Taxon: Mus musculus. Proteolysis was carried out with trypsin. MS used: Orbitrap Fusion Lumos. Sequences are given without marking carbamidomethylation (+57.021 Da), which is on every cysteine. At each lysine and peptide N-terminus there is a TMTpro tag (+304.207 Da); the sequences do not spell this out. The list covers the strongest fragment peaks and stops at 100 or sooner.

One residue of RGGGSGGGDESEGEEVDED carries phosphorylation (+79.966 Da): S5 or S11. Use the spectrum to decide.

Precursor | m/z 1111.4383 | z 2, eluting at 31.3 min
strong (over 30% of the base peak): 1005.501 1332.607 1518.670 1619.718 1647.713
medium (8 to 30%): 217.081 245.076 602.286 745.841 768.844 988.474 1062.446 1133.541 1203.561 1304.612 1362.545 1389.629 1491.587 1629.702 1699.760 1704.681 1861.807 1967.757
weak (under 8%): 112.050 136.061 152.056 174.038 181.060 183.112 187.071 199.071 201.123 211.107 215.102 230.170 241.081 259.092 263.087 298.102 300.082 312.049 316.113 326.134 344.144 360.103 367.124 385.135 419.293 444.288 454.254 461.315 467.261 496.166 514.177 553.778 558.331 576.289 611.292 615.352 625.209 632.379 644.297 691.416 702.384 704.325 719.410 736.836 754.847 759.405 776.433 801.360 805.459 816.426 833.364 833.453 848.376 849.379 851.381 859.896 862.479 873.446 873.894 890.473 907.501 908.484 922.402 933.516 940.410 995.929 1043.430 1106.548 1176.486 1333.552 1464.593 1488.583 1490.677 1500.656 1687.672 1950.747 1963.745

On the basis of b7 at 833.453, b8 at 890.473 and b9 at 1005.501, the site that fits is S11, not S5. Assigned site S11: RGGGSGGGDES[Phospho]EGEEVDED.

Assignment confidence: 99%
Fragment matches:
263.087 y2 +ED
461.315 b1 +R
632.379 b4 +GGG
719.410 b5 +S
776.433 b6 +G
833.453 b7 +G
890.473 b8 +G
1005.501 b9 +D
245.076 y2-H2O
360.103 y3-H2O
558.331 b3-NH3
615.352 b4-NH3
702.384 b5-NH3
759.405 b6-NH3
816.426 b7-NH3
873.446 b8-NH3
988.474 b9-NH3
1203.561 b11-H3PO4
602.286 b11-H3PO4 2+
1332.607 b12-H3PO4
1389.629 b13-H3PO4
1518.670 b14-H3PO4
1647.713 b15-H3PO4
873.894 b16-H3PO4 2+
1861.807 b17-H3PO4
995.929 b18-H3PO4 2+
691.416 a5
805.459 a7
862.479 a8
1062.446 precursor-H3PO4 2+
187.071 EG internal
215.102 VD internal
241.081 EE-H2O internal
259.092 EE internal
298.102 EGE-H2O internal
316.113 EGE internal
326.134 EVD-H2O internal
344.144 EVD internal